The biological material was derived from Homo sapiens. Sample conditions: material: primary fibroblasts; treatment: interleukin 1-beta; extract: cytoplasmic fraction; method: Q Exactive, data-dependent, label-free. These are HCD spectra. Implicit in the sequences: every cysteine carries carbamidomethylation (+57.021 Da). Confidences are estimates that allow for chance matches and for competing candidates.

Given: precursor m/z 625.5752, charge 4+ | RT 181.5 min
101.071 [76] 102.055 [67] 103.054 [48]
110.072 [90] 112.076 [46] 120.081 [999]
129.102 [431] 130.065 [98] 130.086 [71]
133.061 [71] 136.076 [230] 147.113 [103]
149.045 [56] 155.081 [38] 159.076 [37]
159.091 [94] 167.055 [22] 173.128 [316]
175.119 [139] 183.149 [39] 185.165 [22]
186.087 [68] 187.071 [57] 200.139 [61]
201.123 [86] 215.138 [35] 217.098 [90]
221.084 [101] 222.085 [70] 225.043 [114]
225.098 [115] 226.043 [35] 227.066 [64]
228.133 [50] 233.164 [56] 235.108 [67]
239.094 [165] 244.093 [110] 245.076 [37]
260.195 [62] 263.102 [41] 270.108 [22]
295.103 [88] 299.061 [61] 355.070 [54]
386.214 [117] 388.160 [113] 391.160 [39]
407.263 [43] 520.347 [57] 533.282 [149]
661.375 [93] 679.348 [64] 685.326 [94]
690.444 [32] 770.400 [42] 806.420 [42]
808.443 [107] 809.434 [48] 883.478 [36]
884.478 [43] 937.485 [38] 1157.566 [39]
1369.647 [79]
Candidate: FDQANLTVKLPDGYEFKFPNR, near certain
PTMs: none; From protein: Galectin-1 (LGALS1, P09382); Residues: 92-112; Measured neutral mass: 2498.272 Da; Residues the ladder does not order: F1-D2, A4-L10, P11-D12, G13-Y14, P19-N20
Annotated peaks:
101.071: imm Q
102.055: imm E
120.081: imm F
136.076: imm Y
175.119: y1
235.108: a2
263.102: b2
270.108: int. PDG
386.214: y3
391.160: b3
533.282: y4
661.375: y5
685.326: y11²⁺
808.443: y6
937.485: y7
1157.566: y9
1369.647: y11